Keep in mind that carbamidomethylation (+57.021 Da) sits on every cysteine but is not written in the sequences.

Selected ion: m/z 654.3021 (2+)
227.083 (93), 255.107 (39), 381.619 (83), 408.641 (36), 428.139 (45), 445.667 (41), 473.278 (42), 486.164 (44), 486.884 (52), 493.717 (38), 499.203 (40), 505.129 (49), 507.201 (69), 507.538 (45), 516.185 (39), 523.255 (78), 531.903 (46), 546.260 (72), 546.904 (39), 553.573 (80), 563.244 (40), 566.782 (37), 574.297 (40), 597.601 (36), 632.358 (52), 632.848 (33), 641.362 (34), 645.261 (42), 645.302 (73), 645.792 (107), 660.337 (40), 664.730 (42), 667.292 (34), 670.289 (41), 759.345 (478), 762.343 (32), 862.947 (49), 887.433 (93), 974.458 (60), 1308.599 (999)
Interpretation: FDASKPDWADR
Est. probability: 90%
Lower-ranked matches: none found
Mods: none
Molecular formula: C58H82N16O19
Theoretical neutral mass: 1306.5942 Da
Intensity explained: 27%
Backbone bonds with an ion: 4 of 10
Protein's organism: Caulobacter vibrioides
Neutral mass: 1306.590 Da
Order not fixed by the main ion series: F1-D2, P6-R11
Labelled peaks: 523.255 y9++ | 645.261 y5-NH3 | 645.302 precursor-H2O++ | 645.792 precursor-NH3++ | 759.345 y6 | 887.433 y7 | 974.458 y8

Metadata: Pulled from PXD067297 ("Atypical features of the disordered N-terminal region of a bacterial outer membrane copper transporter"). Species: Caulobacter vibrioides NA1000. Sample conditions: strain: NA1000; medium: PYE. The protein sample was treated with trypsin for digestion. The instrument in this experiment was timsTOF Pro.